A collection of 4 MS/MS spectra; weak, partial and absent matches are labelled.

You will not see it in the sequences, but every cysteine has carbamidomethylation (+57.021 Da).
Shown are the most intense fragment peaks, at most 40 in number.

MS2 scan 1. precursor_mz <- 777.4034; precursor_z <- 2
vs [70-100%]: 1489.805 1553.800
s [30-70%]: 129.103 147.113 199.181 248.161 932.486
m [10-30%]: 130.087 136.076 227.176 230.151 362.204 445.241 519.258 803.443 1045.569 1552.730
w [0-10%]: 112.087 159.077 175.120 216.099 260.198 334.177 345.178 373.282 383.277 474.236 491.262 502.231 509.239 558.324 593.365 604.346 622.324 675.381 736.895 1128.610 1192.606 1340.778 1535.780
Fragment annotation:
y1 +K 147.113
y2 +T 248.161
y3 +N 362.204
y4 +M[Oxidation] 509.239
y5 +L 622.324
b2 +LL 227.176
b3 +R 383.277
b5 +EY 675.381
b6 +Q 803.443
b7 +E 932.486
b8 +L 1045.569
b9 +M[Oxidation] 1192.606
y1-H2O 129.103
y1-NH3 130.087
y2-H2O 230.151
y3-NH3 345.178
y4-CH4SO 445.241
y5-CH4SO 558.324
b9-CH4SO 1128.610
a2 199.181
prec 1553.800
int. NT 216.099
imm(R-NH3) 112.087
imm(Y) 136.076
Peptide matches:
1. LLREYQELM[Oxidation]NTK | 99%
Mods: oxidation on M9
Formula: C67H112N18O22S
Order not shown by the fragments: E4-Y5

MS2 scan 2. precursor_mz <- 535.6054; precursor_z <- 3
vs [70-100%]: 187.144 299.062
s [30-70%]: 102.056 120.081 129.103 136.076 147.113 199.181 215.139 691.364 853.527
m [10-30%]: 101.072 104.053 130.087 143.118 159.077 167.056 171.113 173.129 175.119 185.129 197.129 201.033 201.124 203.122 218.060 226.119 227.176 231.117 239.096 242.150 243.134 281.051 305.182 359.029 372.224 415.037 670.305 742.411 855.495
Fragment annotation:
y1 +K 147.113
y3 +SA 305.182
y7 691.364
b2 +LA 185.129
y1-H2O 129.103
y1-NH3 130.087
y2-NH3 201.124
imm(Q) 101.072
imm(E) 102.056
Peptide matches:
1. LAETQEEISAEVSAK | 90%
Mods: none
Formula: C67H113N17O28
Order not shown by the fragments: L1-A2, E3-I8, S9-V12, S13-A14

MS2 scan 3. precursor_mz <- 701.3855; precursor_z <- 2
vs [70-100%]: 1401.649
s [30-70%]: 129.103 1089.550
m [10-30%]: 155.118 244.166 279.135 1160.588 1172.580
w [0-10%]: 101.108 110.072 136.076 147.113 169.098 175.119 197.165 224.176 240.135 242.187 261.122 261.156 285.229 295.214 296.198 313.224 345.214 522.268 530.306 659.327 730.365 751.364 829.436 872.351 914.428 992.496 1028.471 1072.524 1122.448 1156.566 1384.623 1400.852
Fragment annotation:
y1 +K 147.113
y2 +N 261.156
y4 +NF 522.268
y5 +H 659.327
y6 +A 730.365
y7 +V 829.436
y8 +Y 992.496
y9 +P 1089.550
y10 +A 1160.588
b2 +KI 242.187
b3 +A 313.224
y1-H2O 129.103
y9-NH3 1072.524
b2-H2O 224.176
b3-H2O 295.214
b3-NH3 296.198
a1 101.108
a3 285.229
imm(H) 110.072
imm(Y) 136.076
Peptide matches:
1. KIAPYVAHNFNK | 99%
Mods: none
Formula: C66H100N18O16
Order not shown by the fragments: K1-I2, N9-F10

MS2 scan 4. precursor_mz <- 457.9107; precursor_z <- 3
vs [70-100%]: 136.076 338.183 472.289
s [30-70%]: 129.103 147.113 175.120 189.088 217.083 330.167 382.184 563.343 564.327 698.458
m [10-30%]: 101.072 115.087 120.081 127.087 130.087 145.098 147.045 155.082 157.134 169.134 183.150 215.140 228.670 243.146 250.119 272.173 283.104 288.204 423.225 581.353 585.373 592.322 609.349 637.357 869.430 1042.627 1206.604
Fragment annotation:
y1 +R 175.120
y2 +L 288.204
y4 +SP 472.289
Peptide matches:
1. KAEEEELASPLR | 35%

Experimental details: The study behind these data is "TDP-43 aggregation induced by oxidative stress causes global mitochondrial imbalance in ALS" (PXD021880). The sample analysed here came from Mus musculus. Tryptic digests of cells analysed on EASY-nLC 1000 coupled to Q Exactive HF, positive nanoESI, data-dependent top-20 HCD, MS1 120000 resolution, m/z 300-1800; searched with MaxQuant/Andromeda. Protein cleavage by trypsin. Data were collected on Q Exactive HF. Multiply charged fragments may be listed at their singly charged m/z, since the data were charge-deconvoluted.